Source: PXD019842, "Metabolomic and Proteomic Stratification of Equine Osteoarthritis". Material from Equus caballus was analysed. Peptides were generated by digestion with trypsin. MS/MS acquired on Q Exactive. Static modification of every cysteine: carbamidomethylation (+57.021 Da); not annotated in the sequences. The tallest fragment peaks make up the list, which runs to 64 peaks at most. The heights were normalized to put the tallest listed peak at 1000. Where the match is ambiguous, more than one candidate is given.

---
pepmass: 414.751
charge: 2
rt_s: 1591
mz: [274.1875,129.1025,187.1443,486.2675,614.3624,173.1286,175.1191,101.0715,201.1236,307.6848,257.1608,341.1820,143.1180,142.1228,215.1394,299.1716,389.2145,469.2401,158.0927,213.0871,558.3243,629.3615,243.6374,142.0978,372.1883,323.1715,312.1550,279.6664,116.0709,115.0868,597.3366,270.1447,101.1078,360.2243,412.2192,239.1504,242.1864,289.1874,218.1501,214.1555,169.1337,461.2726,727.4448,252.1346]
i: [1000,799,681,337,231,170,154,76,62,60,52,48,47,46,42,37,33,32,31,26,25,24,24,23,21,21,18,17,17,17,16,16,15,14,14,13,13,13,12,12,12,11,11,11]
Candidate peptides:
* TIKPDVR (0.99)
Theoretical neutral mass: 827.4865 Da
Intensity explained: 66%
Bonds covered: 6 of 6
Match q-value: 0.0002
Organism: Equus caballus
Neutral mass: 827.487 Da
Identified fragments: 101.1078 immonium K, 158.0927 y1-NH3, 175.1191 y1, 187.1443 a2, 213.0871 internal-PD, 215.1394 b2, 242.1864 internal-IK, 243.6374 y4++, 257.1608 y2-NH3, 274.1875 y2, 299.1716 y5-NH3++, 307.6848 y5++, 312.1550 internal-PDV, 341.1820 internal-KPD, 372.1883 y3-NH3, 389.2145 y3, 469.2401 y4-NH3, 486.2675 y4, 597.3366 y5-NH3, 614.3624 y5, 727.4448 y6
Further peaks fit a co-eluting peptide: SLAPTAAAK (2+, m/z 415.24): 201.1236 b2, 218.1501 y2, 289.1874 y3, 360.2243 y4, 461.2726 y5, 558.3243 y6, 629.3615 y7